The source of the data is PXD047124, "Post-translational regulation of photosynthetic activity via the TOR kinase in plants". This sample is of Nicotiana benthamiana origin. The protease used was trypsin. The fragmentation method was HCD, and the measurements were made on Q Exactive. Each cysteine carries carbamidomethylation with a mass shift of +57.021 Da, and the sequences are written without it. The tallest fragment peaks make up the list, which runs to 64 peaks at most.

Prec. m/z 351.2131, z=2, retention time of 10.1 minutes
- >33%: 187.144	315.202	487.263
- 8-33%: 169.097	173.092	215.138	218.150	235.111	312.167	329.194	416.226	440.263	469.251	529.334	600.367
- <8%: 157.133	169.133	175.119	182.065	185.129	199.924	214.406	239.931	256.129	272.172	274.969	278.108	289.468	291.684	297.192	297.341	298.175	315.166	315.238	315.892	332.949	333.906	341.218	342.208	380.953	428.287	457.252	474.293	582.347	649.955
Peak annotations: 173.09: b_2, 218.15: y_2, 256.13: b_3-H2O, 291.68: y_6-H2O++, 297.19: y_3-H2O, 298.18: y_3-NH3, 315.20: y_3, 342.21: precursor-H2O++, 428.29: y_4, 529.33: y_5, 600.37: y_6
Best candidate: TATIPAK (prob. 99%)
Chemical formula: C31H56N8O10
Precursor mass error: -0.4 ppm
Backbone bonds with an ion: 5 of 6